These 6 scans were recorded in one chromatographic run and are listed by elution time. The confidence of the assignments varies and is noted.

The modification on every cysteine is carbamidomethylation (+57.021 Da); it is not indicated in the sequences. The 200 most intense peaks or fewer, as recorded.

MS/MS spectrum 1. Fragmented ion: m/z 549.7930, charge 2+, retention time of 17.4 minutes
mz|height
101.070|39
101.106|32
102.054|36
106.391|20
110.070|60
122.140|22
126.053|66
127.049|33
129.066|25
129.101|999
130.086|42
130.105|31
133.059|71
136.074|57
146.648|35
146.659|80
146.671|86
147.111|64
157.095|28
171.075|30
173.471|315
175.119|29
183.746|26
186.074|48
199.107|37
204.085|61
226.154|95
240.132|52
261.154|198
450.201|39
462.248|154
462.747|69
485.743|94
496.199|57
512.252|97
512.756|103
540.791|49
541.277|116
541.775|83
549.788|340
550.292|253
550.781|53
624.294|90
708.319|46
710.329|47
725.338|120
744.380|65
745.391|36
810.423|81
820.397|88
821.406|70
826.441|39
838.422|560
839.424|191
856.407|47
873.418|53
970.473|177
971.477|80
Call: KPEGPDTLKN (near certain)
Calculated monoisotopic mass: 1097.5717 Da
Mass error: -0.2 ppm
Precursor neutral mass: 1097.571 Da
What each peak is:
133.059 → y1
261.154 → y2
744.380 → y7
873.418 → y8
970.473 → y9
485.743 → y9++
226.154 → b2
624.294 → b6
725.338 → b7
838.422 → b8
856.407 → y8-NH3
708.319 → b7-NH3
101.106 → a1
810.423 → a8
541.277 → precursor-NH3++
549.788 → precursor++
496.199 → internal-PEGPD
102.054 → immonium E
541.775 → precursor-NH3++ isotope
550.292 → precursor++ isotope
839.424 → b8 isotope
971.477 → y9 isotope

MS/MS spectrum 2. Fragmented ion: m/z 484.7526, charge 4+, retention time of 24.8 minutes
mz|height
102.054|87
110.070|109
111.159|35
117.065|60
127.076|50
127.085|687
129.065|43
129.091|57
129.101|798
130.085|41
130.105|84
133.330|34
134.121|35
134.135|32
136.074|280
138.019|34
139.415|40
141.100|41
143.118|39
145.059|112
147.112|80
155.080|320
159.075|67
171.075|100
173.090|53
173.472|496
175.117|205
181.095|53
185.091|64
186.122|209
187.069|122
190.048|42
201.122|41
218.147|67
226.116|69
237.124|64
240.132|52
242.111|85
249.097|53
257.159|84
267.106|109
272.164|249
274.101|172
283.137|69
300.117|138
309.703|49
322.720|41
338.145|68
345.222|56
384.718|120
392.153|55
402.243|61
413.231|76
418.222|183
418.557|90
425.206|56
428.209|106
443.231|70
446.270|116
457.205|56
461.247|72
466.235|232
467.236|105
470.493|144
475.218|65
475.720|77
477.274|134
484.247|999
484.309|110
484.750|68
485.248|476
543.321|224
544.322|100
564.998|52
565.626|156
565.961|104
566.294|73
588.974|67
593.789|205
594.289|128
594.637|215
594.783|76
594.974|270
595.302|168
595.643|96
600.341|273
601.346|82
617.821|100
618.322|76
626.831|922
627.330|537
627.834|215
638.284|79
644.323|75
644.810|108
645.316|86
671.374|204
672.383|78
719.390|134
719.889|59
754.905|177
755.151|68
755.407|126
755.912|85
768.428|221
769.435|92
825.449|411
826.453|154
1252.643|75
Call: GPSGEAGKP[Oxidation]GEKGPAGPTGLR (likely)
Precursor neutral mass: 1934.981 Da
What each peak is:
175.117 → y1
345.222 → y3
446.270 → y4
543.321 → y5
272.164 → y5++
600.341 → y6
671.374 → y7
768.428 → y8
384.718 → y8++
825.449 → y9
413.231 → y9++
477.274 → y10++
1252.643 → y13
626.831 → y13++
418.222 → y13+++
719.390 → y15++
754.905 → y16++
565.626 → y18+++
594.637 → y19+++
470.493 → y20++++
155.080 → b2
242.111 → b3
617.821 → y13-H2O++
127.085 → a2
484.750 → precursor++++
117.065 → internal-SG-CO
129.065 → internal-AG
145.059 → internal-SG
159.075 → internal-TG
171.075 → internal-P[Oxidation]G
185.091 → internal-PS
186.122 → internal-GK
187.069 → internal-GE
226.116 → internal-GPA
257.159 → internal-AGK
274.101 → internal-SGE
283.137 → internal-GPAG
300.117 → internal-P[Oxidation]GE
428.209 → internal-KP[Oxidation]GE
102.054 → immonium E
418.557 → y13+++ isotope
544.322 → y5 isotope
565.961 → y18+++ isotope
566.294 → y18+++ 2nd isotope
594.974 → y19+++ isotope
601.346 → y6 isotope
618.322 → y13-H2O++ isotope
627.330 → y13++ isotope
627.834 → y13++ 2nd isotope
719.889 → y15++ isotope
755.407 → y16++ isotope
755.912 → y16++ 2nd isotope
769.435 → y8 isotope
826.453 → y9 isotope

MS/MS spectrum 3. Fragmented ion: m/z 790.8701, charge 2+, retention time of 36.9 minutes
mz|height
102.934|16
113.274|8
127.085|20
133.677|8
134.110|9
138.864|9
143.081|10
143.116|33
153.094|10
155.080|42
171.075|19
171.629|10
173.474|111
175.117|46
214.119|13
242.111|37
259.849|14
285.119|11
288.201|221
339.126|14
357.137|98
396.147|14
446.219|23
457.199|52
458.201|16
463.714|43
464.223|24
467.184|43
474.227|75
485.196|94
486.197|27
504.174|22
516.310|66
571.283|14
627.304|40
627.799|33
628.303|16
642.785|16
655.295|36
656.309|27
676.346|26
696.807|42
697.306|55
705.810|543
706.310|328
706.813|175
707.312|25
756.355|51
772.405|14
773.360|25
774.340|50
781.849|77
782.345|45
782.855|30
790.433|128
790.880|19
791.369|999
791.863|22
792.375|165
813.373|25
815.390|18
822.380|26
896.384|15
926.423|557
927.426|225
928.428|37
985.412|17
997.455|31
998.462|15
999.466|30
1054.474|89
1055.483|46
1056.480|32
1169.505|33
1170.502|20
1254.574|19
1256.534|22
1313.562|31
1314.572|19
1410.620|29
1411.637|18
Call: GLPGSDGAP[Oxidation]GPGGAP[Oxidation]GER (likely)
Precursor neutral mass: 1579.726 Da
What each peak is:
175.117 → y1
474.227 → y4
756.355 → y8
813.373 → y9
926.423 → y10
463.714 → y10++
997.455 → y11
1054.474 → y12
1169.505 → y13
1256.534 → y14
1313.562 → y15
1410.620 → y16
705.810 → y16++
655.295 → b8
457.199 → y4-NH3
696.807 → y16-H2O++
697.306 → y16-NH3++
143.116 → a2
627.304 → a8
781.849 → precursor-H2O++
127.085 → internal-PG-CO
143.081 → internal-P[Oxidation]G-CO
155.080 → internal-PG
171.075 → internal-P[Oxidation]G
242.111 → internal-PGS
357.137 → internal-PGSD
485.196 → internal-PGSDGA
458.201 → y4-NH3 isotope
486.197 → internal-PGSDGA isotope
628.303 → a8 isotope
706.310 → y16++ isotope
706.813 → y16++ 2nd isotope
707.312 → y16++ 3rd isotope
782.345 → precursor-H2O++ isotope
927.426 → y10 isotope
928.428 → y10 2nd isotope
998.462 → y11 isotope
1055.483 → y12 isotope
1056.480 → y12 2nd isotope
1170.502 → y13 isotope
1314.572 → y15 isotope

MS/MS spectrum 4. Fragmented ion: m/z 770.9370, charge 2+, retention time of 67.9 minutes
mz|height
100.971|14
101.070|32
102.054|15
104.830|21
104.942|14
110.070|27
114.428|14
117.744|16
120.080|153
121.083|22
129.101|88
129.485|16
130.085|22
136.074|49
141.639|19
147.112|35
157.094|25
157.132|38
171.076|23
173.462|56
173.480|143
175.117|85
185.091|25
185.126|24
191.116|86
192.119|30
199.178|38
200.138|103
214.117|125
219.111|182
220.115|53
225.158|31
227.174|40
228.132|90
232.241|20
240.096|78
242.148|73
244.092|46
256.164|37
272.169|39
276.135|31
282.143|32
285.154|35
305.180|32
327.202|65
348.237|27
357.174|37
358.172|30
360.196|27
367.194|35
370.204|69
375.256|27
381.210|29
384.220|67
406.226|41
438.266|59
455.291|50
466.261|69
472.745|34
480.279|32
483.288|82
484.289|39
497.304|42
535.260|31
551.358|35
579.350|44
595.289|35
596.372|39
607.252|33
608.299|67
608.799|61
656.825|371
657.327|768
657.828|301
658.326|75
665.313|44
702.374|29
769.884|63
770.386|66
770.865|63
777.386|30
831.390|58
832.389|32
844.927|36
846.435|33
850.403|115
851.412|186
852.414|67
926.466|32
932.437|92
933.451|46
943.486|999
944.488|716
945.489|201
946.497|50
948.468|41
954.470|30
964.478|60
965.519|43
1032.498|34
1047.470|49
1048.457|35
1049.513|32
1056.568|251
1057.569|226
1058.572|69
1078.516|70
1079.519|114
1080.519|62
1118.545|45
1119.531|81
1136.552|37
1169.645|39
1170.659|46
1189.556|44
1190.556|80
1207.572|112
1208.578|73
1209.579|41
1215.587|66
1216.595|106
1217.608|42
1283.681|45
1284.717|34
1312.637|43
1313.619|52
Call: GVVNILPGSGSVVGQR via the M+2 peak (near certain)
Calculated monoisotopic mass: 1537.8576 Da
Precursor neutral mass: 1539.859 Da (M+2 peak)
What each peak is:
175.117 → y1
360.196 → y3
702.374 → y7
846.435 → y9
943.486 → y10
1056.568 → y11
1169.645 → y12
1283.681 → y13
157.094 → b2
256.164 → b3
370.204 → b4
483.288 → b5
596.372 → b6
926.466 → y10-NH3
466.261 → b5-NH3
579.350 → b6-NH3
129.101 → a2
455.291 → a5
285.154 → internal-VGQ
327.202 → internal-VNI
384.220 → internal-VVGQ
438.266 → internal-NILP
101.070 → immonium Q
484.289 → b5 isotope
944.488 → y10 isotope
945.489 → y10 2nd isotope
946.497 → y10 3rd isotope
1057.569 → y11 isotope
1058.572 → y11 2nd isotope

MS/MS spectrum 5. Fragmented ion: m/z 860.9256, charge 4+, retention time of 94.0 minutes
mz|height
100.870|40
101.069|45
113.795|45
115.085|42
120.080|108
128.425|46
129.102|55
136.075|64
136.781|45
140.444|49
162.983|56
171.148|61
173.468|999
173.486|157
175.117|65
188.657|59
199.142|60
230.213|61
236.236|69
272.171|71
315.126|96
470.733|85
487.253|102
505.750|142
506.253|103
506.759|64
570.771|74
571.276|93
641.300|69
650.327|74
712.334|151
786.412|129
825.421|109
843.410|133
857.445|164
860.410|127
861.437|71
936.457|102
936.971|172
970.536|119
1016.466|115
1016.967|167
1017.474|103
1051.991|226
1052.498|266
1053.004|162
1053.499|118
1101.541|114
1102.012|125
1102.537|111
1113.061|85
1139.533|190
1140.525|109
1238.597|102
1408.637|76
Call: VHEFQAINAEVVACSVDSQFTHLAWINTPR via the M+1 peak (very likely)
Calculated monoisotopic mass: 3438.6779 Da
Precursor neutral mass: 3439.673 Da (M+1 peak)
What each peak is:
175.117 → y1
272.171 → y2
487.253 → y4
786.412 → y6
857.445 → y7
970.536 → y8
843.410 → y14++
936.457 → y16++
1016.466 → y17++
1051.991 → y18++
1101.541 → y19++
641.300 → b5
712.334 → b6
825.421 → b7
505.750 → b9++
1139.533 → b10
1238.597 → b11
315.126 → internal-NAE
101.069 → immonium Q
120.080 → immonium F
506.253 → b9++ isotope
506.759 → b9++ 2nd isotope
1016.967 → y17++ isotope
1017.474 → y17++ 2nd isotope
1052.498 → y18++ isotope
1053.004 → y18++ 2nd isotope
1053.499 → y18++ 3rd isotope

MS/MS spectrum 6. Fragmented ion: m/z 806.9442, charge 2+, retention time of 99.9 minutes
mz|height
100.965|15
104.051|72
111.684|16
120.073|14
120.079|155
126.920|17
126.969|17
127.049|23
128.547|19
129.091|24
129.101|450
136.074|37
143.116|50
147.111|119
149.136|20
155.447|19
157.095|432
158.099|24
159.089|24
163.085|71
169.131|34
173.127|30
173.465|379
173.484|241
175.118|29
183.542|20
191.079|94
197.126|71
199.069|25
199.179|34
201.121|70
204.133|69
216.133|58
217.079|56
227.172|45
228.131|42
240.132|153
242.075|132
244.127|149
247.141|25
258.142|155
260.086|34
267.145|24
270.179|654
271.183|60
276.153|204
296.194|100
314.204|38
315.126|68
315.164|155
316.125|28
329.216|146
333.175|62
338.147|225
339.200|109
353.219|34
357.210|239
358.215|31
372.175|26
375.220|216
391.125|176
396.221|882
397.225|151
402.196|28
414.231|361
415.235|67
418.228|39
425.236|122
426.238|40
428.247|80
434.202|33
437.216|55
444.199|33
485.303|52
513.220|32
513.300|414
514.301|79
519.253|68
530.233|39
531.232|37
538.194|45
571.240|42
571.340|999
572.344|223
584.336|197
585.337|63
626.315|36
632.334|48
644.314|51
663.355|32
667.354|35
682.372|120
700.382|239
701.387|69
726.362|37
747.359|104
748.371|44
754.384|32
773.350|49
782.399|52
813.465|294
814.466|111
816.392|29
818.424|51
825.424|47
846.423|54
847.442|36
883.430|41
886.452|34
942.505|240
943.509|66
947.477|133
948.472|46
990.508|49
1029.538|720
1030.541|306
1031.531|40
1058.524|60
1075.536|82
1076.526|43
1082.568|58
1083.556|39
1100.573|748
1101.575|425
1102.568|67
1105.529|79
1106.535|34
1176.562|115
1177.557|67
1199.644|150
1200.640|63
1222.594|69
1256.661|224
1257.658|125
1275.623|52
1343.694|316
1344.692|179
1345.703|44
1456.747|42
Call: [Carbamyl]-IISGVASELEPVVEK (very likely)
Calculated monoisotopic mass: 1611.8720 Da
Mass error: +1.2 ppm
Precursor neutral mass: 1611.874 Da
What each peak is:
147.111 → y1
276.153 → y2
375.220 → y3
571.340 → y5
700.382 → y6
813.465 → y7
942.505 → y8
1029.538 → y9
1100.573 → y10
1199.644 → y11
1256.661 → y12
1343.694 → y13
157.095 → b1
270.179 → b2
357.210 → b3
414.231 → b4
513.300 → b5
584.336 → b6
258.142 → y2-H2O
682.372 → y6-H2O
1082.568 → y10-H2O
1083.556 → y10-NH3
339.200 → b3-H2O
396.221 → b4-H2O
782.399 → b8-H2O
129.101 → a1
329.216 → a3
485.303 → a5
169.131 → internal-PV-CO
173.127 → internal-IS-CO
197.126 → internal-PV
199.069 → internal-SE-H2O
201.121 → internal-IS
217.079 → internal-SE
228.131 → internal-GVA
244.127 → internal-SGV
296.194 → internal-PVV
315.164 → internal-SGVA
372.175 → internal-ELE
425.236 → internal-EPVV
158.099 → b1 isotope
271.183 → b2 isotope
358.215 → b3 isotope
397.225 → b4-H2O isotope
415.235 → b4 isotope
426.238 → internal-EPVV isotope
514.301 → b5 isotope
572.344 → y5 isotope
585.337 → b6 isotope
701.387 → y6 isotope
814.466 → y7 isotope
943.509 → y8 isotope
1030.541 → y9 isotope
1101.575 → y10 isotope
1200.640 → y11 isotope
1257.658 → y12 isotope
1344.692 → y13 isotope
1345.703 → y13 2nd isotope

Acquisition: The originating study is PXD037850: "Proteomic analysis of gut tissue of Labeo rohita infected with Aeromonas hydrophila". This one is from Labeo rohita. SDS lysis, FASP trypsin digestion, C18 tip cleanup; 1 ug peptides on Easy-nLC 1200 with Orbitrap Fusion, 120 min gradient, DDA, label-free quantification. Experimental condition: material: intestine tissue; treatment: vehicle (PBS injection); time: 48 hours post infection. The enzyme used for digestion was trypsin. Measured on Orbitrap Fusion (HCD).